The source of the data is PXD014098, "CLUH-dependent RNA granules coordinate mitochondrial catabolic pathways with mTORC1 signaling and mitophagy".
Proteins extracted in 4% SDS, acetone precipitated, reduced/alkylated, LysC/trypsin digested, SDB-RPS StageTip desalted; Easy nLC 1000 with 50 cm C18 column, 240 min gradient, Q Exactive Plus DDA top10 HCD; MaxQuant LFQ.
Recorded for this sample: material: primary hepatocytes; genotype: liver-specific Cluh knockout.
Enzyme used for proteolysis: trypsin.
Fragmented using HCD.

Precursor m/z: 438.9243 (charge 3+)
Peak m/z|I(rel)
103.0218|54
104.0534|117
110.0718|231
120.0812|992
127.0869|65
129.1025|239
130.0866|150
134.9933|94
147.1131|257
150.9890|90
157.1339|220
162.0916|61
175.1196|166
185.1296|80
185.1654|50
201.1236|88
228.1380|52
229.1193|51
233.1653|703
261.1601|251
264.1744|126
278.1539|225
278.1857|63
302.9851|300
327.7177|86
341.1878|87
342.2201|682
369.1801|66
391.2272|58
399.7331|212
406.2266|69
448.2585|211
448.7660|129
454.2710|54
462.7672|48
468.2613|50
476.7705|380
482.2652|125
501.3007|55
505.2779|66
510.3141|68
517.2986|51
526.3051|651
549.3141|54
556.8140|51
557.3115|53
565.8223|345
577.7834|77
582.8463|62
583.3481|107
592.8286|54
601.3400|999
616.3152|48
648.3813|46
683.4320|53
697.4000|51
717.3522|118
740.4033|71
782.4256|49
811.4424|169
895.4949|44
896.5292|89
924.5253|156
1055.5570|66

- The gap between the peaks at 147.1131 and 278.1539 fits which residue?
  Spacing 131.0408 -> methionine (M), residue mass 131.0405.

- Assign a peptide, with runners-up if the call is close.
  LAERLVQNIMK 99%

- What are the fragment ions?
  {"immonium M": 104.0534, "y1-H2O": 129.1025, "y1-NH3": 130.0866, "y1": 147.1131, "a2": 157.1339, "b2": 185.1296, "y2": 278.1539, "b8 2+": 462.7672, "y8 2+": 501.3007, "y4": 505.2779, "y9-H2O 2+": 556.8140, "y9-NH3 2+": 557.3115, "y9 2+": 565.8223, "y10-NH3 2+": 592.8286, "y10 2+": 601.3400, "y5-NH3": 616.3152, "a8": 896.5292, "b8": 924.5253}

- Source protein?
  Cysteine desulfurase (Nfs1, Q9Z1J3), residues 327 to 337.